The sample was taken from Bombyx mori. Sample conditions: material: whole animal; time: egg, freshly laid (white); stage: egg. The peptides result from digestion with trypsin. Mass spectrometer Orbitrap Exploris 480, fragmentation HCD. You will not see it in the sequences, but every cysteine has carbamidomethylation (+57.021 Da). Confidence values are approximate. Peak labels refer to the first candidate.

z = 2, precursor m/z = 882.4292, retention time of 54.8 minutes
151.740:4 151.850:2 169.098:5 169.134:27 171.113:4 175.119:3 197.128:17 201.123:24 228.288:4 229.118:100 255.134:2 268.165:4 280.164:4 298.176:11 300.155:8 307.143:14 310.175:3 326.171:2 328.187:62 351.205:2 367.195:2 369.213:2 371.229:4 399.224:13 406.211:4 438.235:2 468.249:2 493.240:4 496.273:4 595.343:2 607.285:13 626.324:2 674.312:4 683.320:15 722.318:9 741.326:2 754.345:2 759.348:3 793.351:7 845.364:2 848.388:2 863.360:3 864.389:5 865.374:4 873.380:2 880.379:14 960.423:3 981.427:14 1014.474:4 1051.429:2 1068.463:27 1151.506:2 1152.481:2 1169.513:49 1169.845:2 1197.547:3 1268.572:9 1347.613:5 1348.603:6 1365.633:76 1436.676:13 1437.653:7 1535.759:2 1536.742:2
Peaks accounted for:
169.10: int(AP)
169.13: int(PV-28)
171.11: int(VA)
197.13: int(PV)
201.12: a2
229.12: b2
268.17: int(VAP)
280.16: int(PVT-18)
298.18: int(PVT)
300.16: int(EVA)
307.14: y2
310.18: b3-18
328.19: b3
369.21: int(APVT)
371.23: a4
399.22: b4
406.21: y3
493.24: y4
496.27: b5
595.34: b6
607.29: y5
674.31: y13-18^2
683.32: y13^2
722.32: y6
793.35: y7
863.36: y8-17
880.38: y8
981.43: y9
1051.43: y10-17
1068.46: y10
1151.51: y11-18
1152.48: y11-17
1169.51: y11
1268.57: y12
1347.61: y13-18
1348.60: y13-17
1365.63: y13
1436.68: y14
1535.76: y15
Putative peptide: VEVAPVTSTSADNSVCK, 0.99
Mods: only the fixed ones; Molecular formula: C72H122N20O29S; Monoisotopic mass: 1762.8407 Da; Matched intensity: 90%; Cleavages seen: 14 of 16; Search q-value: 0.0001; Order not fixed by the main ion series: V1-E2, C16-K17